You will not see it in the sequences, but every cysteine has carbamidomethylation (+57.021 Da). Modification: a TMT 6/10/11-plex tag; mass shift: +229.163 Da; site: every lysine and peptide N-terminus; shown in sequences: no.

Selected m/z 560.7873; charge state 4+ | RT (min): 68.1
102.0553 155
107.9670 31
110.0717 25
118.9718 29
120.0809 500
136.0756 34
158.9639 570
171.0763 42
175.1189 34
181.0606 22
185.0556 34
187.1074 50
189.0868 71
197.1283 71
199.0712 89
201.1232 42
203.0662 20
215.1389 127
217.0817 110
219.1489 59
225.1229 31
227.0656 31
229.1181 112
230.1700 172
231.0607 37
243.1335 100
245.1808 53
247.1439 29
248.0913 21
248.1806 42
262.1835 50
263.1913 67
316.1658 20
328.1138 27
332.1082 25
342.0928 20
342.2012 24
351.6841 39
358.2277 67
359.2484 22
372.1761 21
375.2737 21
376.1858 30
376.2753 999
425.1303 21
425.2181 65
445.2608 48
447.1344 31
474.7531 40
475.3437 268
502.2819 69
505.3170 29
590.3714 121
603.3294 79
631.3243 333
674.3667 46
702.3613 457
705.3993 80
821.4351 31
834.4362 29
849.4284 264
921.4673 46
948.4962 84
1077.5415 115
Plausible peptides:
  QSGEAFVELESEDDVK: high, 99%
Mods: only the fixed ones; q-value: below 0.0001; Protein match: Heterogeneous nuclear ribonucleoprotein F (Hnrnpf, Q9Z2X1); Organism: Mus musculus; Precursor neutral mass: 2239.120 Da; Order not shown by the fragments: L9-E10
Explained peaks:
immonium E 102.0553
immonium F 120.0809
internal ES-CO 189.0868
internal ES-H2O 199.0712
internal VE-CO 201.1232
internal DD-CO 203.0662
internal EL-CO 215.1389
internal ES 217.0817
internal FV-CO 219.1489
internal EL-H2O 225.1229
internal VE 229.1181
cleaved tag 230.1700
internal DD 231.0607
internal EL 243.1335
internal FV 247.1439
internal SED 332.1082
internal VEL 342.2012
b1 358.2277
y1-NH3 359.2484
internal ELE 372.1761
internal FVE 376.1858
y1 376.2753
b2 445.2608
internal SEDD 447.1344
y2 475.3437
b3 502.2819
y3 590.3714
a4 603.3294
b4 631.3243
a5 674.3667
b5 702.3613
y4 705.3993
a6 821.4351
y5 834.4362
b6 849.4284
y6 921.4673
b7 948.4962
b8 1077.5415

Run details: organism=Mus musculus. The protease here was trypsin. The measurements used Q Exactive Plus as the mass spectrometer and HCD for fragmentation.